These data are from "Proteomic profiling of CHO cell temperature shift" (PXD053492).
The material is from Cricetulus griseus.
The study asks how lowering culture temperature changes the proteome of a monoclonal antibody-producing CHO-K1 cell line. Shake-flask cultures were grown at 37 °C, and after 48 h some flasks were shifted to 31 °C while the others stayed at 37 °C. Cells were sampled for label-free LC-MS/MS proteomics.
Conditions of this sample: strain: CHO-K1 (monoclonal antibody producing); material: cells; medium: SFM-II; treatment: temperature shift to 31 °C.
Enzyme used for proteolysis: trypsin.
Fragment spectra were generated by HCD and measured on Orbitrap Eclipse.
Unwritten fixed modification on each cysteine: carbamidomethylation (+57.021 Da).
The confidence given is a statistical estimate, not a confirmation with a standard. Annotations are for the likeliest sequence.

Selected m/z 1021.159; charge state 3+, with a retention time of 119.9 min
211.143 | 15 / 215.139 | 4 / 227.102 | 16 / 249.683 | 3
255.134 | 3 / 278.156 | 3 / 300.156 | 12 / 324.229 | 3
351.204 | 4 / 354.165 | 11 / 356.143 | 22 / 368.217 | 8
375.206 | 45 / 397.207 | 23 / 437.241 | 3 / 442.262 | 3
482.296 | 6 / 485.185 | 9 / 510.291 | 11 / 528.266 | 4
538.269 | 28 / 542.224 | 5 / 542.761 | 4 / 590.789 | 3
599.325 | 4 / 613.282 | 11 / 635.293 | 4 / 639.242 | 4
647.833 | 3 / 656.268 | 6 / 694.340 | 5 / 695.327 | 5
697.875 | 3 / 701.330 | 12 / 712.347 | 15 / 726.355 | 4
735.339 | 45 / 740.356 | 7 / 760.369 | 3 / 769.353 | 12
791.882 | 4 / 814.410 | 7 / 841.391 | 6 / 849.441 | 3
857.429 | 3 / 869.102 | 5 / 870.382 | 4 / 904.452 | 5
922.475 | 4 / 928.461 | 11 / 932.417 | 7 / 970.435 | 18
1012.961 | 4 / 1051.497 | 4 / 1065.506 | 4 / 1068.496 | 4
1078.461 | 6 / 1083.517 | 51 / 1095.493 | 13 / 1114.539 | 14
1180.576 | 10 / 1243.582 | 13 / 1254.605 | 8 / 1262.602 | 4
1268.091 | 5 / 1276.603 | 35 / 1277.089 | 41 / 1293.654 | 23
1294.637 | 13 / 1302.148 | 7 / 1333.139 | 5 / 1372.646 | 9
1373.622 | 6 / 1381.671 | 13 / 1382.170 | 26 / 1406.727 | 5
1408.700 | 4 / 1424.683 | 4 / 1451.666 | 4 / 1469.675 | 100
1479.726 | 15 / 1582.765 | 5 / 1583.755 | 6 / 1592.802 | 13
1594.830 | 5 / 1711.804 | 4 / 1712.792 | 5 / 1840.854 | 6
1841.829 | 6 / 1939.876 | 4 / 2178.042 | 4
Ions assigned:
internal LP 211.14
internal PE 227.10
y2 278.16
b3 300.16
internal LPL 324.23
internal PEE 356.14
y3 375.21
b4 397.21
internal PLPE 437.24
a5 482.30
internal PEEE 485.19
b5 510.29
y4 538.27
internal PEEW 542.22
y9-H2O++ 613.28
internal PEEWN 656.27
internal PLPEEE 695.33
y5 701.33
internal PEEEKV 712.35
y11++ 735.34
b13++ 740.36
internal PEEWNL 769.35
y12++ 791.88
y6 814.41
y7 928.46
y8 1114.54
y9 1243.58
b21++ 1262.60
y20-NH3++ 1268.09
y20++ 1276.60
y21++ 1333.14
y10 1372.65
y22++ 1381.67
y22++ isotope 1382.17
y11-H2O 1451.67
y11 1469.68
b13 1479.73
y12 1582.77
y12 isotope 1583.76
b14 1592.80
y13 1711.80
y14 1840.85
Proposed peptides:
- ADLPLPEEEKVEEIPEEWNLYYPMK | 0.99
Modifications: none; Calculated monoisotopic mass: 3060.4678 Da; Intensity explained: 63%; Cleavages seen: 16 of 24; Source protein: Evolutionarily conserved signaling intermediate in Toll pathway, mitochondrial (Ecsit, A0A9J7GY04); Protein positions: 343-367; Taxon: Cricetulus griseus; Observed mass: 3060.455 Da; Order taken from the database: A1-L3, P6-V11, M24-K25